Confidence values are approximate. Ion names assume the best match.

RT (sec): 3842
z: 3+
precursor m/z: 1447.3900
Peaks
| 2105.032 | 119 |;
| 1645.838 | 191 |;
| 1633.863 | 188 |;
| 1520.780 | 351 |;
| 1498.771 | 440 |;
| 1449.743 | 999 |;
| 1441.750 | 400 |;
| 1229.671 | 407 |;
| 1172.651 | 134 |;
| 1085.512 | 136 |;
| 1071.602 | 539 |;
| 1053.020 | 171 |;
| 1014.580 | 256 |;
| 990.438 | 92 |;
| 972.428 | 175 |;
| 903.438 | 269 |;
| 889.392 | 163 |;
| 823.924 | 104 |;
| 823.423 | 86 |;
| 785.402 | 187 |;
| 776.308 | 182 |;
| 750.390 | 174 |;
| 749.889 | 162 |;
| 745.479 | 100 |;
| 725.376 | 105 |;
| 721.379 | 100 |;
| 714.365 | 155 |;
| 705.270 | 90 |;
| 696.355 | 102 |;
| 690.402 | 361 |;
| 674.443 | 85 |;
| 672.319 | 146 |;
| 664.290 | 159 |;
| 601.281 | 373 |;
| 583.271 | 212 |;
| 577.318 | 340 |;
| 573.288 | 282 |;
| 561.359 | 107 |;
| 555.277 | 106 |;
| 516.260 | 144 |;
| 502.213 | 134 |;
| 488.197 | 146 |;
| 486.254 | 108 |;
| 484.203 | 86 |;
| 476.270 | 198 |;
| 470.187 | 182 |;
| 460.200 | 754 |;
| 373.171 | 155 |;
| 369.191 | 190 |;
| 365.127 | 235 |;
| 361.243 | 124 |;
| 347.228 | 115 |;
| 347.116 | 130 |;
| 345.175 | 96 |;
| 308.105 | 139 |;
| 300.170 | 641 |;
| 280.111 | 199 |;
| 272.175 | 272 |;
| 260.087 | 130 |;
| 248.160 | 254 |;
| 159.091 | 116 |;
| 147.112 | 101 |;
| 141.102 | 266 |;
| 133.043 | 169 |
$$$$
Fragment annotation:
147.112: y1 +K
248.160: y2 +T
361.243: y3 +I
476.270: y4 +D
577.318: y5 +T
690.402: y6 +L
1014.580: y9 +PNI
1071.602: y10 +G
1172.651: y11 +T
1229.671: y12 +G
1441.750: y14 +PD
721.379: y14++
1498.771: y15 +G
749.889: y15++
1645.838: y16 +F
823.423: y16++
903.438: y17++ +C(cam)
2105.032: y19 +IW
1053.020: y19++
272.175: int IW-CO
280.111: int C(cam)F-CO
300.170: int IW
308.105: int C(cam)F
347.116: int WC(cam)
365.127: int C(cam)FG
460.200: int IWC(cam)
133.043: imm(C(cam))
159.091: imm(W)
750.390: y15++ iso1
823.924: y16++ iso1
Match: RARYLAEKYEWDVAEARKIWC(cam)FGPDGTGPNILTDITK 90%
Modified residues: carbamidomethylation on C21 | Molecular formula: C196H299N53O57S | Calculated mass: 4339.1848 Da | Bonds covered: 15 of 36 | Species: Homo sapiens | Observed mass: 4339.148 Da | Order taken from the database: R1-K18, I19-W20, P24-D25, P29-I31

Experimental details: The specimen is from Homo sapiens. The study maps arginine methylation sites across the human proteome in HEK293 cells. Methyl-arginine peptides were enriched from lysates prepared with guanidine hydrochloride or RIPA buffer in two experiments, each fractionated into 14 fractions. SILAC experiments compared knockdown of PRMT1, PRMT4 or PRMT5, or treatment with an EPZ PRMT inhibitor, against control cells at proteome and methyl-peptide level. Sample details: strain: HEK293; material: cells; extract: total proteome; method: SILAC labelling; fraction: 03. Dissociation method: HCD.